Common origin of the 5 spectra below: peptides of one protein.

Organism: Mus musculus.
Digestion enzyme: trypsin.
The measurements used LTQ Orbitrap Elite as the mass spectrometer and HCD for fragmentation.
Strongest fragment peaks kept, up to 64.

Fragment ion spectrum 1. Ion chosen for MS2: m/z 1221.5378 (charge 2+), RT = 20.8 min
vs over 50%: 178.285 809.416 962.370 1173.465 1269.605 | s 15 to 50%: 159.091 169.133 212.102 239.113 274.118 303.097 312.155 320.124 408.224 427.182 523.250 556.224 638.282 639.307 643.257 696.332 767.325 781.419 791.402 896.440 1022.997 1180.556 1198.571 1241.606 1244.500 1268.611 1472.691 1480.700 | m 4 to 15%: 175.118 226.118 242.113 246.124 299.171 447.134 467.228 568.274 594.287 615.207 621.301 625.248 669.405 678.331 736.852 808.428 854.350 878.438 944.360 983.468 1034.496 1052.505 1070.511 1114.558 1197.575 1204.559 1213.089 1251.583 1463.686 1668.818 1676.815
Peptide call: HTLN(+0.98)TAGISSSQAPNPVDDESWD
Confidence: fairly confident, 95%
Fragment ions: y2 (320.124), y8 (962.370), y10 (1173.465), y11 (1244.500), b2 (239.113), b4 (467.228), b5 (568.274), b6 (639.307), b7 (696.332), b8 (809.416), b9 (896.440), b10 (983.468), b11 (1070.511), b12 (1198.571), b13 (1269.605), b15 (1480.700), b17 (1676.815), y8-18 (944.360), b6-18 (621.301), b8-18 (791.402), b9-18 (878.438), b11-18 (1052.505), b12-18 (1180.556), b13-18 (1251.583), b15-17 (1463.686), a8 (781.419), a13 (1241.606), PN internal (212.102), SW-28 internal (246.124), SW internal (274.118), PVD internal (312.155), PNPV internal (408.224), PVDD internal (427.182), DDES internal (447.134), PNPVD internal (523.250), PVDDE internal (556.224), PVDDES internal (643.257), Imm-W (159.091)

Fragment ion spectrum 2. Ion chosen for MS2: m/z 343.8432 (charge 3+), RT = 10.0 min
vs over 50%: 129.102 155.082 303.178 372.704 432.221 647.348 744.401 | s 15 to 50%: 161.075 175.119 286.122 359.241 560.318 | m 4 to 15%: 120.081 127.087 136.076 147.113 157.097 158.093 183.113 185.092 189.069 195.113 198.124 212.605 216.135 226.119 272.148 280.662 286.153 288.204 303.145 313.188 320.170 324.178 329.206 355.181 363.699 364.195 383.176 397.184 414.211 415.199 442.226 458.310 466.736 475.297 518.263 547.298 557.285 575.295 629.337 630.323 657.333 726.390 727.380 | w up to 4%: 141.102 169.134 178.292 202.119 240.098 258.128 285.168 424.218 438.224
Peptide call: PGMPSKEQR
Confidence: confident, 99%
Fragment ions: y1 (175.119), y2 (303.178), y3 (432.221), y4 (560.318), y4(2+) (280.662), y5 (647.348), y5(2+) (324.178), y6 (744.401), y6(2+) (372.704), y7(2+) (438.224), y8(2+) (466.736), b2 (155.082), b3 (286.122), b4 (383.176), y1-17 (158.093), y2-18 (285.168), y2-17 (286.153), y3-18 (414.211), y4-17(2+) (272.148), y5-18 (629.337), y5-17 (630.323), y6-18 (726.390), y6-17 (727.380), y6-18(2+) (363.699), y6-17(2+) (364.195), a2 (127.087), a3 (258.128), a4 (355.181), PS-28 internal (157.097), GM-28 internal (161.075), PS internal (185.092), GM internal (189.069), SK-18 internal (198.124), SK internal (216.135), PSK internal (313.188)

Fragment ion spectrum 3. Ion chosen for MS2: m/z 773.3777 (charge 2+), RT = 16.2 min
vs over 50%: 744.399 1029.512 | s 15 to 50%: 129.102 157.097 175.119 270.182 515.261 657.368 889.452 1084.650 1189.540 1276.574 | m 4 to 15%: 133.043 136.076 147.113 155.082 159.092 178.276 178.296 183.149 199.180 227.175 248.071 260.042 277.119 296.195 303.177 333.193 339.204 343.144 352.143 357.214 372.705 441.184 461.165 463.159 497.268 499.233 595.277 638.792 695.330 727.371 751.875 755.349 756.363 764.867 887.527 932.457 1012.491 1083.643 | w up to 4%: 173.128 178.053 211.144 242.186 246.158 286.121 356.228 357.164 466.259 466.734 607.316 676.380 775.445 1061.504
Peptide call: (+43.01)-LISC(+57.02)PGMPSKEQR
Confidence: fairly confident, 90%
Fragment ions: y1 (175.119), y2 (303.177), y6 (744.399), y6(2+) (372.705), y8 (932.457), y8(2+) (466.734), y9 (1029.512), y9(2+) (515.261), y10 (1189.540), y10(2+) (595.277), y11 (1276.574), y11(2+) (638.792), y12(2+) (695.330), b1 (157.097), b2 (270.182), b3 (357.214), y6-17 (727.371), y9-17 (1012.491), b3-18 (339.204), b4-18 (499.233), a1 (129.102), a2 (242.186), prec-17(2+) (764.867), PG internal (155.082), SC(+57.02) internal (248.071), PGM internal (286.121), Imm-C(cam) (133.043)

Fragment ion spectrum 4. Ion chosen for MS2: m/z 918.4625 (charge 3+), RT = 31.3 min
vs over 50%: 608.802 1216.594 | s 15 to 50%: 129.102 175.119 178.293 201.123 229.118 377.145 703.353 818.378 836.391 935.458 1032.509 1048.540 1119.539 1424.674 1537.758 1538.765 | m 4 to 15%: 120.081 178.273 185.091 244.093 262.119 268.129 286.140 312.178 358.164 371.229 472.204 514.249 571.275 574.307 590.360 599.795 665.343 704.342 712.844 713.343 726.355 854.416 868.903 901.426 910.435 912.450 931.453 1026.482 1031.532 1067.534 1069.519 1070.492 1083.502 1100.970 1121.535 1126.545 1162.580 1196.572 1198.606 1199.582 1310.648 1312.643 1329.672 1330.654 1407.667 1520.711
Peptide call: DIENVQHVINFDLPSTIDEYVHR
Confidence: fairly confident, 90%
Fragment ions: y1 (175.119), y2 (312.178), y4 (574.307), y5 (703.353), y6 (818.378), y7 (931.453), y8 (1032.509), y9 (1119.539), y10 (1216.594), y10(2+) (608.802), y11 (1329.672), y11(2+) (665.343), y20(2+) (1198.606), b2 (229.118), b3 (358.164), b4 (472.204), b5 (571.275), b7 (836.391), b8 (935.458), b9 (1048.540), b10 (1162.580), b12 (1424.674), b12(2+) (712.844), b13 (1537.758), y10-18(2+) (599.795), y11-17 (1312.643), y22-18(2+) (1310.648), b12-17 (1407.667), a2 (201.123), prec-18(3+) (912.450), PS internal (185.091), EN internal (244.093), NF internal (262.119), PST-18 internal (268.129), PST internal (286.140), NFD internal (377.145), PSTID internal (514.249), Imm-F (120.081), b12(2+) M+1 (713.343), b13 M+1 (1538.765)

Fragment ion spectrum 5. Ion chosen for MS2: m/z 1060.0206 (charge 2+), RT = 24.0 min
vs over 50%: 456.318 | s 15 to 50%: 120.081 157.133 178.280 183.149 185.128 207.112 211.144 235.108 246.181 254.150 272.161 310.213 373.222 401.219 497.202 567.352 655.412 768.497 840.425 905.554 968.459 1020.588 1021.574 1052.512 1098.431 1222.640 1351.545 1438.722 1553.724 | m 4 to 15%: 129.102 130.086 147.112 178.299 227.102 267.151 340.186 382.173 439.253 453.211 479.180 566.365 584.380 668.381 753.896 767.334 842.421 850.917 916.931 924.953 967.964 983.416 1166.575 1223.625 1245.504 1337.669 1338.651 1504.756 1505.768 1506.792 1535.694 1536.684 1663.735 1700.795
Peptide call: AISFFDTDSDN(+0.98)HLAQPLVK
Confidence: confident, 99%
Fragment ions: y1 (147.112), y2 (246.181), y4 (456.318), y5 (584.380), y6 (655.412), y7 (768.497), y8 (905.554), y9 (1020.588), y11 (1222.640), y12 (1337.669), y13 (1438.722), y14 (1553.724), y15 (1700.795), y15(2+) (850.917), y17(2+) (967.964), b2 (185.128), b3 (272.161), b12 (1351.545), b14 (1535.694), b15 (1663.735), y1-18 (129.102), y1-17 (130.086), y5-17 (567.352), b3-18 (254.150), b4-18 (401.219), a2 (157.133), PL-28 internal (183.149), SF-28 internal (207.112), PL internal (211.144), SF internal (235.108), PLV internal (310.213), SFF internal (382.173), FDTD internal (479.180), SFFD internal (497.202), Imm-F (120.081), y17(2+) M+1 (968.459)

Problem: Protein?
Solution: ATP-dependent RNA helicase DDX4 (Ddx4, Q61496).

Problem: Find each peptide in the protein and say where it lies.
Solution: LISCPGMPSKEQR (436-448), PGMPSKEQR (440-448), DIENVQHVINFDLPSTIDEYVHR (578-600), AISFFDTDSDNHLAQPLVK (613-631), HTLNTAGISSSQAPNPVDDESWD (680-702).

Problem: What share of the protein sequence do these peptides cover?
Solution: 78 of 702 residues (11%).